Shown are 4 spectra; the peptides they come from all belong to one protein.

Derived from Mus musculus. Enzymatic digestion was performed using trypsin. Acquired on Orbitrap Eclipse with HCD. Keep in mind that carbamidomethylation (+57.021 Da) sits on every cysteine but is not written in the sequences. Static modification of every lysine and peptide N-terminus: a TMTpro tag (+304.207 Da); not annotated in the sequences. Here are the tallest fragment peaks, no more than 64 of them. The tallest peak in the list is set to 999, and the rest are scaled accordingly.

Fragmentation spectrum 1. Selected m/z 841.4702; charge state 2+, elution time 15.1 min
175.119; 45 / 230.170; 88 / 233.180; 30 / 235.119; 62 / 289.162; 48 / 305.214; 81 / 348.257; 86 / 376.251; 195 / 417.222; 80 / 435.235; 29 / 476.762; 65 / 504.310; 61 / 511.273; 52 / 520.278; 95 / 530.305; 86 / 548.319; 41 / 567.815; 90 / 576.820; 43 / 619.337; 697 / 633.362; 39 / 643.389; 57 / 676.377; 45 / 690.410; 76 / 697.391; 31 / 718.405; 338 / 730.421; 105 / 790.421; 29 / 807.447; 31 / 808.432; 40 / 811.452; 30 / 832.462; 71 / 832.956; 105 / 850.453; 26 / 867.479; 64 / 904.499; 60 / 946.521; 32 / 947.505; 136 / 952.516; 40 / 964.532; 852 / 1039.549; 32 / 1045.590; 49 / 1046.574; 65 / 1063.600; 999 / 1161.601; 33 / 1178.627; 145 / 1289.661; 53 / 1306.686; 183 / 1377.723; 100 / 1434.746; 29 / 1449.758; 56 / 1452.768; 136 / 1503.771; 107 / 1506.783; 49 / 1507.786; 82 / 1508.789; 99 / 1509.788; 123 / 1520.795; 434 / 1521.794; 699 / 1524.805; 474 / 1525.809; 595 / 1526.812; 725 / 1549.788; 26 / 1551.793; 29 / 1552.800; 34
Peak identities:
y(1) +R	175.119
y(3) +GG	289.162
y(4) +Q	417.222
y(5) +L	530.305
y(6) +L	643.389
y(7) +S	730.421
y(8) +H	867.479
y(9) +P	964.532
y(10) +V	1063.600
y(11) +D	1178.627
y(12) +Q	1306.686
b(1) +A	376.251
b(2) +Q	504.310
b(3) +D	619.337
b(4) +V	718.405
b(6) +PH	952.516
b(6)^2+	476.762
b(7) +S	1039.549
b(7)^2+	520.278
b(8)^2+ +L	576.820
b(9)^2+ +L	633.362
b(10)^2+ +Q	697.391
y(8)-NH3	850.453
y(9)-H2O	946.521
y(9)-NH3	947.505
y(10)-H2O	1045.590
y(10)-NH3	1046.574
y(11)-NH3	1161.601
y(12)-NH3	1289.661
b(7)-H2O^2+	511.273
b(8)-H2O^2+	567.815
a(1)	348.257
a(4)	690.410
precursor-H2O^2+	832.462
precursor-NH3^2+	832.956
internal PH	235.119
internal PHSL	435.235
internal PHSLL	548.319
internal PHSLLQ	676.377
cleaved tag	305.214
Interpretation: AQDVPHSLLQGGR
Posterior probability: 0.99

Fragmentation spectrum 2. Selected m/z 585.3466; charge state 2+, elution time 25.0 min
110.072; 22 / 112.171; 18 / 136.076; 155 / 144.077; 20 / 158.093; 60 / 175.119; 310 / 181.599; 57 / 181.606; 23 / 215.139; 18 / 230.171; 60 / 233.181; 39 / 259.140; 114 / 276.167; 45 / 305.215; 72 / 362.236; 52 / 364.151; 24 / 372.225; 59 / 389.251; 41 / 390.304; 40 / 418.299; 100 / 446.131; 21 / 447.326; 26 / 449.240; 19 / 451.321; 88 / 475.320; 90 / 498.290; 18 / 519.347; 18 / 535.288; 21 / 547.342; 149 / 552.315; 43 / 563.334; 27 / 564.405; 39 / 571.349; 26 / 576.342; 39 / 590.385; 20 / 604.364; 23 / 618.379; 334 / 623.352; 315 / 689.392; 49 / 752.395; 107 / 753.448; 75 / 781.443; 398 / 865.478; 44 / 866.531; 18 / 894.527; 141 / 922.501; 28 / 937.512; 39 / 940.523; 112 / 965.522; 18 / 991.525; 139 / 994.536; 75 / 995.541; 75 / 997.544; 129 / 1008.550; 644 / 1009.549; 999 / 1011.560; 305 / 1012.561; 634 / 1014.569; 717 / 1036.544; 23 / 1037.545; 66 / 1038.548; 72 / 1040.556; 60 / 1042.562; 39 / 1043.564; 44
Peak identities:
y(1) +R	175.119
y(2) +T	276.167
y(3) +L	389.251
y(4) +Y	552.315
y(5) +A	623.352
y(6) +E	752.395
b(1) +L	418.299
b(2) +E	547.342
b(3) +A	618.379
b(4) +Y	781.443
b(5) +L	894.527
y(1)-NH3	158.093
y(2)-NH3	259.140
y(3)-NH3	372.225
y(4)-NH3	535.288
a(1)	390.304
a(2)	519.347
a(3)	590.385
a(4)	753.448
a(5)	866.531
precursor-H2O^2+	576.342
internal EAY	364.151
internal AYLT	449.240
imm(Y)	136.076
cleaved tag	305.215
Interpretation: LEAYLTR
Posterior probability: 0.98

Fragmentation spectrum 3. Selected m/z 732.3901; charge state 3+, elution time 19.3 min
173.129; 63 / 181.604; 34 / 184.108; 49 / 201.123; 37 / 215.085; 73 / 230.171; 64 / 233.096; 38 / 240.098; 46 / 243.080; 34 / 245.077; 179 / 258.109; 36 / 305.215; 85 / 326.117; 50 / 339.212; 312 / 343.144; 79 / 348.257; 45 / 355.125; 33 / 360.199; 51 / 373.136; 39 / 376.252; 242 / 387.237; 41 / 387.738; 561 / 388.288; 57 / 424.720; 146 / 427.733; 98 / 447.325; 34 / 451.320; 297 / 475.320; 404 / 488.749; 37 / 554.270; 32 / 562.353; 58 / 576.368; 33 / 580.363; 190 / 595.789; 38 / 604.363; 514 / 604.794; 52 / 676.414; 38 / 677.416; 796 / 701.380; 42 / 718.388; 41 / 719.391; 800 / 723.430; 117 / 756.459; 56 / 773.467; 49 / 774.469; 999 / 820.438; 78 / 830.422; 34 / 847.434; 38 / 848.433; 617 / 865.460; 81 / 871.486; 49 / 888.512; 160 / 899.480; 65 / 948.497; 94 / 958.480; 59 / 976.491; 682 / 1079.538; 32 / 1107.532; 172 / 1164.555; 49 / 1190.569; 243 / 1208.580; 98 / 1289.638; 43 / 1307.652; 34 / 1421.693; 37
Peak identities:
y(1) +K	451.320
y(2) +E	580.363
y(3) +P	677.416
y(3)^2+	339.212
y(4) +P	774.469
y(4)^2+	387.738
y(5) +N	888.512
b(1) +A	376.252
b(2) +V	475.320
b(3) +E	604.363
b(4) +D	719.391
b(5) +E	848.433
b(6) +Q	976.491
b(7) +M	1107.532
b(8) +T	1208.580
b(9) +V	1307.652
b(10) +N	1421.693
y(2)-H2O	562.353
y(4)-H2O	756.459
y(5)-NH3	871.486
b(4)-H2O	701.380
b(5)-H2O	830.422
b(6)-H2O	958.480
b(8)-H2O	1190.569
b(9)-H2O	1289.638
a(1)	348.257
a(2)	447.325
a(3)	576.368
a(5)	820.438
a(6)	948.497
a(7)	1079.538
internal TV-CO	173.129
internal TV	201.123
internal MT-H2O	215.085
internal MT	233.096
internal EQ-H2O	240.098
internal ED	245.077
internal EQ	258.109
internal DEQ-H2O	355.125
internal DEQ	373.136
cleaved tag	305.215
Interpretation: AVEDEQMTVNPPEK
Posterior probability: 0.99

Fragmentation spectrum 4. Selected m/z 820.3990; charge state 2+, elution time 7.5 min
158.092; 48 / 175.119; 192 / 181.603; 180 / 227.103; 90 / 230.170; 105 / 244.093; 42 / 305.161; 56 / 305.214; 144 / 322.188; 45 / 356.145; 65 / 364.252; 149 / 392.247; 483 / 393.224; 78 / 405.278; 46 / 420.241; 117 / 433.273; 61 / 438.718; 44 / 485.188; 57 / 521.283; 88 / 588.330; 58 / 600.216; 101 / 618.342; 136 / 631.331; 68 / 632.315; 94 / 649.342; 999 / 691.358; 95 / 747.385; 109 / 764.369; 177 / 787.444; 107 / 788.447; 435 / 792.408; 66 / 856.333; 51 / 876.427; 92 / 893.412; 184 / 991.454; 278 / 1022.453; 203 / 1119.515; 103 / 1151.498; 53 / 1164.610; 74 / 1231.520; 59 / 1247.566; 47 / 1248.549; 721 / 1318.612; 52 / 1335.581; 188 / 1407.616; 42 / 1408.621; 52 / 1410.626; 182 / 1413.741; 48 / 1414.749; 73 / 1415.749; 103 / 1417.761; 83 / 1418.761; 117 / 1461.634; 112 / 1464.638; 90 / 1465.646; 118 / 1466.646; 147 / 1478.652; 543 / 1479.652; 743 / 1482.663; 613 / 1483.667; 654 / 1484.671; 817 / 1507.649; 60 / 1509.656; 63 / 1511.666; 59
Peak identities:
y(1) +R	175.119
y(2) +F	322.188
y(3) +A	393.224
y(4) +Q	521.283
y(5) +Q	649.342
y(6) +D	764.369
y(7) +E	893.412
y(8) +E	1022.453
y(9) +E	1151.498
y(10) +P	1248.549
b(1) +S	392.247
b(3) +PE	618.342
b(4) +E	747.385
b(5) +E	876.427
b(6) +D	991.454
b(7) +Q	1119.515
b(8) +Q	1247.566
b(9) +A	1318.612
y(1)-NH3	158.092
y(2)-NH3	305.161
y(5)-NH3	632.315
y(10)-NH3	1231.520
a(1)	364.252
internal PEE	356.145
internal PEEE	485.188
internal PEEED	600.216
cleaved tag	305.214
Interpretation: SPEEEDQQAFR
Posterior probability: 0.99

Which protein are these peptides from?
Nestin (Nes, Q6P5H2).